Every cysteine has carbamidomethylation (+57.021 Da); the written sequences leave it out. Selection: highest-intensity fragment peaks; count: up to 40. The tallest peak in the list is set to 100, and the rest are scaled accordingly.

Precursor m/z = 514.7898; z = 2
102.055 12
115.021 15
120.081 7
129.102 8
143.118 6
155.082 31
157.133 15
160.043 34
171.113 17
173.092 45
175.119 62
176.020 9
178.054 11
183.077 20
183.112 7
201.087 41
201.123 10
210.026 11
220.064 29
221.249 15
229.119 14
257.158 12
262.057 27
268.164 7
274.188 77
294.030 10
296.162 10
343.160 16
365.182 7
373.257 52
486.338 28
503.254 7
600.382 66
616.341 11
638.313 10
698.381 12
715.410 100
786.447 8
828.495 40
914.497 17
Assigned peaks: 175.119: y1; 274.188: y2; 373.257: y3; 486.338: y4; 600.382: y5; 715.410: y6; 828.495: y7; 201.087: b2; 257.158: y2-NH3; 698.381: y6-NH3; 183.077: b2-H2O; 296.162: b3-H2O; 638.313: b6-H2O; 102.055: a1; 173.092: a2; 201.123: int LD-CO; 229.119: int LD; 343.160: int LDN
Match: EALDNLVVR
Reliability: 0.99
Runners-up: none in contention
Formula: C44H77N13O15
Theoretical neutral mass: 1027.5662 Da
Error: -1.1 ppm
Cleavages seen: 7 of 8
Residues whose order the peaks leave open: E1-A2

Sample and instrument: Proteins were digested with trypsin. The instrument was Orbitrap Fusion. Fragments with a clear isotope pattern were recalculated as singly charged ions.